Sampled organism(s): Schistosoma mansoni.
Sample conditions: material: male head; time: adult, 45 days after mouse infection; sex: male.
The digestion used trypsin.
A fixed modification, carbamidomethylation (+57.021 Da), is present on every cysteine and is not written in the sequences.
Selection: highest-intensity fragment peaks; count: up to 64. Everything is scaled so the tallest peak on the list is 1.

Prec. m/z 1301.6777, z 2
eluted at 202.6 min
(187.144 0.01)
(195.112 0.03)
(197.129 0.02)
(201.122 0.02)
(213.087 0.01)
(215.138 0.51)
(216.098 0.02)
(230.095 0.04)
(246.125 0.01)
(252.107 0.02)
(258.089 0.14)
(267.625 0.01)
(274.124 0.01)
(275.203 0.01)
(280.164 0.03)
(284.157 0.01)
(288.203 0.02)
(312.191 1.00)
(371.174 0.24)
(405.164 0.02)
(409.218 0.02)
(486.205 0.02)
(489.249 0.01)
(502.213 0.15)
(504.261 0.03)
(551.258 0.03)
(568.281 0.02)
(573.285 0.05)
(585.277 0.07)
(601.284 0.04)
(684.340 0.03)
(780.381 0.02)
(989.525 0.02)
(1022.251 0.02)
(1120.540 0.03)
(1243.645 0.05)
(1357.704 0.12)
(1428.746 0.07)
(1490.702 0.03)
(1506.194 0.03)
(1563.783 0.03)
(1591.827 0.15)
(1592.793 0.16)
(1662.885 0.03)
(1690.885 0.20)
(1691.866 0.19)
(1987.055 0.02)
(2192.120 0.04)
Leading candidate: TLLGSVSSYVVHNAYVPCIMVPPV (90%)
PTMs: only the fixed ones
Molecular formula: C119H188N28O33S2
Monoisotopic mass: 2601.3335 Da
Mass error: +2.8 ppm
Intensity explained: 75%
Bond coverage: 8 of 23
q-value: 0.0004
Source protein: Usp domain-containing protein (A0A5K4FGW4)
Residues: 133-156
Species: Schistosoma mansoni
Neutral mass: 2601.341 Da
Residues whose order the peaks leave open: T1-L2, L3-H12, P17-M20, P22-V24
Ions assigned: {"312.191": "y3", "215.138": "b2", "1243.645": "b12", "1357.704": "b13", "1428.746": "b14", "1591.827": "b15", "1690.885": "b16", "2192.120": "b20", "197.129": "b2-18", "989.525": "b10-18", "187.144": "a2", "1662.885": "a16", "195.112": "int PP", "230.095": "int PC-28", "252.107": "int HN", "258.089": "int PC", "371.174": "int PCI", "405.164": "int CIM", "502.213": "int PCIM", "601.284": "int PCIMV"}